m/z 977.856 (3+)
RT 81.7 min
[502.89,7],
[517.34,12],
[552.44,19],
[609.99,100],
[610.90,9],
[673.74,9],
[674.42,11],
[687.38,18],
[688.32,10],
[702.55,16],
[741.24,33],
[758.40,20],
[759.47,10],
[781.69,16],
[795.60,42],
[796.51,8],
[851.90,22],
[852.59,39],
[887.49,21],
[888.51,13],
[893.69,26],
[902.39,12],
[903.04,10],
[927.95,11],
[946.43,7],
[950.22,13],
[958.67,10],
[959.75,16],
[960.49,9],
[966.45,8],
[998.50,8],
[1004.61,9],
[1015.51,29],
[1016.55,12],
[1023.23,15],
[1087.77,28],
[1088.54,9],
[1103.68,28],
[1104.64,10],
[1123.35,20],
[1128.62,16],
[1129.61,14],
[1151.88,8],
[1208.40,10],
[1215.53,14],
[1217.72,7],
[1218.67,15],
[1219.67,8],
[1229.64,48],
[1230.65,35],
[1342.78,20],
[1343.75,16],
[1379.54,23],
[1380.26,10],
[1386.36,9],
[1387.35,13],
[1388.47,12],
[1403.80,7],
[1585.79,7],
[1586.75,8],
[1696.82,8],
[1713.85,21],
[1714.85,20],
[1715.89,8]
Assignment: [+304.2071]-RVEESVVN[+0.9840]QGWITLQEAGINLDR (98%)
Molecular formula: C121[13C]7H208N34[15N]2O42; Bond coverage: 15 of 22; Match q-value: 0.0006; Taxon: Escherichia coli; Measured neutral mass: 2930.546 Da
Assignments:
y(4) 517.34
y(6) 687.38
y(7) 758.40
y(8) 887.49
y(9) 1015.51
y(10) 1128.62
y(11) 1229.64
y(12) 1342.78
y(14) 1585.79
y(15) 1713.85
b(6) 1004.61
b(6) 2+ 502.89
b(7) 1103.68
b(7) 2+ 552.44
b(8) 1218.67
b(8) 2+ 609.99
b(10) 1403.80
b(10) 2+ 702.55
b(11) 2+ 795.60
b(12) 2+ 851.90
b(13) 2+ 902.39
b(15) 2+ 1023.23
b(16) 2+ 1087.77
b(17) 2+ 1123.35
b(18) 2+ 1151.88
b(19) 2+ 1208.40
b(22) 2+ 1379.54
y(9)-NH3 998.50
y(15)-NH3 1696.82
b(13)-H2O 2+ 893.69
b(14)-H2O 2+ 950.22
y(6) 13C 688.32
y(7) 13C 759.47
y(9) 13C 1016.55
b(7) 13C 1104.64
y(10) 13C 1129.61
b(8) 13C 1219.67
y(11) 13C 1230.65
y(12) 13C 1343.75
y(14) 13C 1586.75
y(15) 13C 1714.85

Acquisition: Sample from Homo sapiens. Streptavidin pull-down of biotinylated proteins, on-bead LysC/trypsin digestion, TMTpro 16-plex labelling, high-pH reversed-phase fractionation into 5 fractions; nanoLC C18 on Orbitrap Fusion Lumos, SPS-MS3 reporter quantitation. Sample details: strain: neuroblastoma cell line expressing inducible ALK-BirA*; material: cells; extract: streptavidin pull-down of biotinylated proteins. Proteins were proteolysed with trypsin. Fragmentation: CID; instrument: Orbitrap Fusion Lumos. Fragment m/z values are accurate only to about 0.5.